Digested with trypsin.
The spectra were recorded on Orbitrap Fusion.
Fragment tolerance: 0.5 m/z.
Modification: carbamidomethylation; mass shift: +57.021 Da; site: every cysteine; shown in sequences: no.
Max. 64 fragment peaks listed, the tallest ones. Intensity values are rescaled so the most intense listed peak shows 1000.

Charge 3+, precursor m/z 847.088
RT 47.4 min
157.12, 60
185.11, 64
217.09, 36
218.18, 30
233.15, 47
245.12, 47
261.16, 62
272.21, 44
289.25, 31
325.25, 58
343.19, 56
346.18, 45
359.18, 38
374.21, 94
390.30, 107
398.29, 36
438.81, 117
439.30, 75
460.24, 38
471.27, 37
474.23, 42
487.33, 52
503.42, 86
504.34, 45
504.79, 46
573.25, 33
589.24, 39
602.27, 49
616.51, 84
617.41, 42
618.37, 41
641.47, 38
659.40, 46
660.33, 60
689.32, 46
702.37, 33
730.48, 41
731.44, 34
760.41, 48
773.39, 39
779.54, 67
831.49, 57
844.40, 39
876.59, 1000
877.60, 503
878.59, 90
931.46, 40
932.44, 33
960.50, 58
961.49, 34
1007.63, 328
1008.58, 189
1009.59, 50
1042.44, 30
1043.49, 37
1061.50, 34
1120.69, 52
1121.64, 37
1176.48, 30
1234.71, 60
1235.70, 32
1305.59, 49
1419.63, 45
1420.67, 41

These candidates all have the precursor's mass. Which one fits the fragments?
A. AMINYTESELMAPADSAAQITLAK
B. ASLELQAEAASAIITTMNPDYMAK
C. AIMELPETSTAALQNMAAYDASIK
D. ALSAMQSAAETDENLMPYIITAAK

The answer is D. Ion matches (b and y): 3 for A, 3 for B, 3 for C and 25 for D.

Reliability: 99%
What each peak is: 289.25 y3, 390.30 y4, 503.42 y5, 616.51 y6, 779.54 y7, 876.59 y8, 438.81 y8(2+), 1007.63 y9, 1120.69 y10, 185.11 b2, 343.19 b4, 474.23 b5, 602.27 b6, 689.32 b7, 760.41 b8, 831.49 b9, 960.50 b10, 1061.50 b11, 1305.59 b13, 1419.63 b14, 325.25 b4-H2O, 1043.49 b11-H2O, 157.12 a2, 617.41 y6 M+1, 877.60 y8 M+1, 961.49 b10 M+1, 1008.58 y9 M+1, 1121.64 y10 M+1, 1420.67 b14 M+1